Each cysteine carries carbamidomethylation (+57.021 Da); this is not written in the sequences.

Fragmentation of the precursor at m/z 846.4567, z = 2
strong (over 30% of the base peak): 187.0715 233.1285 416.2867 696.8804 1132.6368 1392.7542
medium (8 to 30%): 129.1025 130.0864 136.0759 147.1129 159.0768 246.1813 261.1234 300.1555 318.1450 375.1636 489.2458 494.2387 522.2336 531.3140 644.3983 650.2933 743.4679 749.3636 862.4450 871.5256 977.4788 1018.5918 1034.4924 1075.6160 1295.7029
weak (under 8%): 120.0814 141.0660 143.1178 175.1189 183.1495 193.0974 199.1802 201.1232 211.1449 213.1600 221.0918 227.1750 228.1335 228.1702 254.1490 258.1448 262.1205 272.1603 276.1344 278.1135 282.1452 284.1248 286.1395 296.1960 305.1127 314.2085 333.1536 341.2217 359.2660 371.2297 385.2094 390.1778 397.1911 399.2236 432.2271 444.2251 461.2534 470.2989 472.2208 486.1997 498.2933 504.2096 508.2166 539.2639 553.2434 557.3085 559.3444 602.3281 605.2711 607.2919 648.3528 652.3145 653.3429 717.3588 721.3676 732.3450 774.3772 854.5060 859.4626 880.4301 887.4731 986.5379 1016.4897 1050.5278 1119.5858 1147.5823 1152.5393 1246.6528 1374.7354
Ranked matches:
1. GEIPYGGFQVIDGIVK [0.99]
PTMs: none | Calculated mass: 1690.8930 Da | Mass error: +3.4 ppm | Intensity explained: 78% | Bonds covered: 14 of 15 | Protein: Acetyl-CoA acetyltransferase homolog, mitochondrial (kat-1, Q22100) | Protein's organism: Caenorhabditis elegans | Measured neutral mass: 1690.899 Da | Order taken from the database: G1-E2
Peaks accounted for: 120.0814 = imm. F, 129.1025 = y1-H2O, 130.0864 = y1-NH3, 136.0759 = imm. Y, 147.1129 = y1, 159.0768 = a2, 183.1495 = int. IP-CO, 187.0715 = b2, 193.0974 = int. YG-CO, 211.1449 = int. IP, 213.1600 = int. VI, 221.0918 = int. YG, 228.1335 = int. QV, 228.1702 = y2-H2O, 233.1285 = int. PY-CO, 246.1813 = y2, 261.1234 = int. PY, 262.1205 = int. GGF, 272.1603 = a3, 276.1344 = int. FQ, 278.1135 = int. YGG, 282.1452 = b3-H2O, 286.1395 = int. IDG, 300.1555 = b3, 318.1450 = int. PYG, 333.1536 = int. GFQ, 359.2660 = y3, 375.1636 = int. PYGG, 385.2094 = int. VIDG, 390.1778 = int. GGFQ, 399.2236 = int. IDGI, 416.2867 = y4, 432.2271 = int. GFQV, 522.2336 = int. PYGGF, 531.3140 = y5, 644.3983 = y6, 648.3528 = y12++, 650.2933 = int. PYGGFQ, 696.8804 = y13++, 743.4679 = y7, 854.5060 = y8-NH3, 871.5256 = y8, 1018.5918 = y9, 1075.6160 = y10, 1132.6368 = y11, 1295.7029 = y12, 1374.7354 = y13-H2O, 1392.7542 = y13

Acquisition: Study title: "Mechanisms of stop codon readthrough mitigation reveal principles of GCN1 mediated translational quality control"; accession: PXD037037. The study covers Caenorhabditis elegans and Homo sapiens. Digestion enzyme: trypsin. Acquisition: HCD on Q Exactive HF.